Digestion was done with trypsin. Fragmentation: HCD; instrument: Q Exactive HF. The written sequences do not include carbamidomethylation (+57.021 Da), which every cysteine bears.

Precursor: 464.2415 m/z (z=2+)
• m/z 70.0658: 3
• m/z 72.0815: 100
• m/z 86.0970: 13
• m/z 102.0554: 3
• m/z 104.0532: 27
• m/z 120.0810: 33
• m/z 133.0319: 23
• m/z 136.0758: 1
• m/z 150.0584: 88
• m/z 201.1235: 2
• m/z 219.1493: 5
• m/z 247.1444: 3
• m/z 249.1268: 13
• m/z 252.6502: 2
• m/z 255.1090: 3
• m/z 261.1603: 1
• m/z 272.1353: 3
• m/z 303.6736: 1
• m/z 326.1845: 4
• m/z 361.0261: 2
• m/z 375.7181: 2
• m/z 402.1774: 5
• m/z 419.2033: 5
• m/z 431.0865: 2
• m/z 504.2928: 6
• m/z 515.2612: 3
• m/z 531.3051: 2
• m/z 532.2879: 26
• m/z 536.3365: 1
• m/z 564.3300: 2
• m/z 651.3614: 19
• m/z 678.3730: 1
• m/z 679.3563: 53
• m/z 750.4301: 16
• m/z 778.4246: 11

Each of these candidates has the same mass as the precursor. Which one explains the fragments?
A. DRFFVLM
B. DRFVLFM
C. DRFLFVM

C - DRFLFVM.

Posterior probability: 0.98
Interpreted peaks:
- immonium V, 72.0815
- y1, 150.0584
- b5, 679.3563
- immonium F, 120.0810
- immonium M, 104.0532
- b4, 532.2879
- a5, 651.3614
- a6, 750.4301
- y2, 249.1268
- immonium L/I, 86.0970
- b6, 778.4246
- a4, 504.2928
- FV-CO internal, 219.1493
- b3, 419.2033
- b3-NH3, 402.1774
- b2, 272.1353
- FV internal, 247.1444
- b4-NH3, 515.2612
- b2-NH3, 255.1090
- RFLF internal, 564.3300
- FL internal, 261.1603